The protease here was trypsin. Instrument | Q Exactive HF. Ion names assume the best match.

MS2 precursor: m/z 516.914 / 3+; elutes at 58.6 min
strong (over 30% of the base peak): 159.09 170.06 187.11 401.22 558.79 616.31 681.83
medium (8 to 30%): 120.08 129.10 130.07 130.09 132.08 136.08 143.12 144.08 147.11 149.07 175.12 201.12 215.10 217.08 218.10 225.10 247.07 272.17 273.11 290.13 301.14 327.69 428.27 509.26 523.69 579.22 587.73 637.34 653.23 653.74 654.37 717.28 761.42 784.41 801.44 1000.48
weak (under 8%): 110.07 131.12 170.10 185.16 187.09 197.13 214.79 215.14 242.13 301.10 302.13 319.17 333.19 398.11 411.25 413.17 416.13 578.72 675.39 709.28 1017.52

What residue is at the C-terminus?
It is arginine (R).

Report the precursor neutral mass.
By the relation M = (m/z − 1.00728) × 3, M is 1547.720 Da.

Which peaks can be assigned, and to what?
175.12,y1 +R
272.17,y2 +P
428.27,y3 +R
654.37,y5 +PE
327.69,y5^2
801.44,y6 +F
401.22,y6^2
1017.52,y8 +SE
509.26,y8^2
558.79,y9^2 +V
616.31,y10^2 +D
681.83,y11^2 +M
411.25,y3-NH3
637.34,y5-NH3
319.17,y5-NH3^2
784.41,y6-NH3
290.13,a2
187.11,internal VS
215.10,internal DV
217.08,internal SE
247.07,internal MD
302.13,internal DVS
120.08,immonium F
159.09,immonium W

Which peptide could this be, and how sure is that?
WMDVSEFPERPR
How sure: very strong, 99%
Lower-ranked matches: none

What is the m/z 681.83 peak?
The peak at m/z 681.83 is the ion y11^2, which here means the last 11 residues (MDVSEFPERPR), charge 2+.